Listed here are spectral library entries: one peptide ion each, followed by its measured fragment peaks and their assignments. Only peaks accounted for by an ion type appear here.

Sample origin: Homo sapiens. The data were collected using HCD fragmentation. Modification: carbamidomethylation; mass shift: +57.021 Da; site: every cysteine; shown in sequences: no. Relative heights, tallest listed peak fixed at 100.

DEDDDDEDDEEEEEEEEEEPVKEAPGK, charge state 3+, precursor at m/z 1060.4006
129.10 10 y_1-H2O
147.11 9 y_1
204.13 10 y_2
217.08 99 a_2
245.08 100 b_2
259.09 14 internal-EE
301.19 91 y_3
342.09 18 b_3-H2O
360.10 47 b_3
372.23 20 y_4
475.13 16 b_4
572.15 14 b_5-H2O
590.16 19 b_5
629.36 14 y_6
825.48 38 y_8
993.95 37 y_17^2+
1115.99 13 y_19^2+
1173.49 54 y_20^2+
1229.00 12 y_21-H2O^2+
1238.02 50 y_21^2+
1295.51 44 y_22^2+
1353.02 15 y_23^2+
1353.53 38 y_23^2+ 13C
1468.08 18 y_25^2+
Conf.: 99%